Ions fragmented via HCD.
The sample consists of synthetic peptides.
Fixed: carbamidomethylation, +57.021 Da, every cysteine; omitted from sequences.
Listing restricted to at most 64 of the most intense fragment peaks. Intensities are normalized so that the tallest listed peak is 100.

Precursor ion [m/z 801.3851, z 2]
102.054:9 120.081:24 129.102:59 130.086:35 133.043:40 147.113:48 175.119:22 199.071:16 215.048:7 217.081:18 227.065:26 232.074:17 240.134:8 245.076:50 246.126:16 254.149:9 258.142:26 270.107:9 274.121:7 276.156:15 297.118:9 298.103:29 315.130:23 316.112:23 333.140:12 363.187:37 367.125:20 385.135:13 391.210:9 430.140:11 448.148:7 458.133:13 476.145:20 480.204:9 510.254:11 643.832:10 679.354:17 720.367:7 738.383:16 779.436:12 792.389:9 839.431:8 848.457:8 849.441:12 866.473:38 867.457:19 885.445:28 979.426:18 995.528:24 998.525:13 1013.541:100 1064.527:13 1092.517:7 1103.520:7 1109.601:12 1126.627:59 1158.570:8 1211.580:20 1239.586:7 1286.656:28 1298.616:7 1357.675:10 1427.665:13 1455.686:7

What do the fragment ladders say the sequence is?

The neutral mass is 1600.756 Da for the 2+ precursor at m/z 801.3851.

y ions, from the C-terminus, starting at water plus a proton (19.018):
y1 147.113: +128.095 = K
y2 276.156: +129.043 = E
y3 363.187: +87.031 = S
y4 510.254: +147.067 = F
y6 779.436: +269.182 = a gap (could be L/I + R, in either order)
y7 866.473: +87.037 = S
y8 1013.541: +147.068 = F
y9 1126.627: +113.086 = L/I
y10 1286.656: +160.029 = C(+57.02)
y11 1357.675: +71.019 = A
Remainder from the last y ion to MH+: 244.09 = a gap (could be D + E, or M(+15.99) + P, in either order)

b-ion ladder, read starting at the N-terminus, from a single proton (1.007):
b2 245.076: +244.069 = a gap (could be D + E, or M(+15.99) + P, in either order)
b3 316.112: +71.036 = A
b4 476.145: +160.033 = C(+57.02)
b(n) 979.426: +503.281 = an open gap
b(n) 1092.517: +113.091 = L/I
b(n) 1239.586: +147.069 = F
Delta mass, final b ion to full peptide (MH+ minus water): 344.17 = an open gap

Across the two ladders, b 979.426 to the complement of y 779.436: 156.09 = R

These singly charged ions give only part of the sequence: [244.069 Da]ACLFSRLFSEK. L = Leu or Ile.

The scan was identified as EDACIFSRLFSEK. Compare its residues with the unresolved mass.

- ED: calculated 244.070, observed 244.069
Total: 1600.756 Da calculated, 1600.756 Da from the precursor.

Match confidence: high, 99%
Interpreted peaks: 102.054: a1, 120.081: immonium F, 129.102: y1-18, 130.086: y1-17, 133.043: immonium C(cam), 147.113: y1, 217.081: a2, 227.065: b2-18, 232.074: int(AC), 245.076: b2, 246.126: int(CI-28), 258.142: y2-18, 274.121: int(CI), 276.156: y2, 298.103: b3-18, 316.112: b3, 363.187: y3, 391.210: int(FSR), 448.148: a4, 458.133: b4-18, 476.145: b4, 510.254: y4, 643.832: y10^2, 679.354: y11^2, 779.436: y6, 792.389: precursor-18^2, 848.457: y7-18, 849.441: y7-17, 866.473: y7, 979.426: b8, 995.528: y8-18, 1013.541: y8, 1092.517: b9, 1109.601: y9-17, 1126.627: y9, 1211.580: a10, 1239.586: b10, 1286.656: y10, 1357.675: y11